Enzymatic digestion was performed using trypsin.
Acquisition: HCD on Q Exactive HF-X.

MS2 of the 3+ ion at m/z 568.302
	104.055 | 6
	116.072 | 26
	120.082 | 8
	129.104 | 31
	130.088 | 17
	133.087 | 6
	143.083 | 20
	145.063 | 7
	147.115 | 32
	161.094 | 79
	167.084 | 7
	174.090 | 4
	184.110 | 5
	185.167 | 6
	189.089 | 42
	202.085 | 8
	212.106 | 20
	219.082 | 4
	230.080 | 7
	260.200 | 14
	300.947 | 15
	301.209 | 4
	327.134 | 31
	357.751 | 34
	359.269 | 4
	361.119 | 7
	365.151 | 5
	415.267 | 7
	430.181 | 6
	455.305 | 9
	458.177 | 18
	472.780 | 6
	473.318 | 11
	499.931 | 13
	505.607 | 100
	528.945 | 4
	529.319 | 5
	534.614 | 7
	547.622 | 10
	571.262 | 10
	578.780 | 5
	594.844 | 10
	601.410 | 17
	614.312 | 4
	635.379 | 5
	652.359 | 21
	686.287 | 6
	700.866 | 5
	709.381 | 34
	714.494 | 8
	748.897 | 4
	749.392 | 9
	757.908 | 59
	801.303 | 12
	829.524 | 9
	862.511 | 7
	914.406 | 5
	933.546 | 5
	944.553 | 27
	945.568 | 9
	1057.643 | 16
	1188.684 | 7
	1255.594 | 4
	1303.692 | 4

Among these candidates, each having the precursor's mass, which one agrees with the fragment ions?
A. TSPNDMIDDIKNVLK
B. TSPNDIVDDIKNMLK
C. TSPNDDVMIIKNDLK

A; TSPNDMIDDIKNVLK. Matches among the b and y ions: 19 for A, 9 for B and 9 for C.

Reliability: almost certain, 99%
Fragment annotation:
104.055,imm. M
129.104,y1-H2O
130.088,y1-NH3
147.115,y1
161.094,a2
184.110,internal PN-CO
189.089,b2
202.085,internal ND-CO
212.106,internal PN
230.080,internal ND
260.200,y2
301.209,y5^2+
327.134,internal PND
357.751,y6^2+
359.269,y3
361.119,internal NDM
415.267,y7^2+
455.305,y4-H2O
458.177,internal PNDM
472.780,y8^2+
473.318,y4
505.607,y13^3+
529.319,y9^2+
571.262,internal PNDMI
594.844,y10^2+
601.410,y5
652.359,y11^2+
686.287,internal PNDMID
700.866,y12-NH3^2+
709.381,y12^2+
714.494,y6
748.897,y13-H2O^2+
749.392,y13-NH3^2+
757.908,y13^2+
829.524,y7
944.553,y8
1057.643,y9
1188.684,y10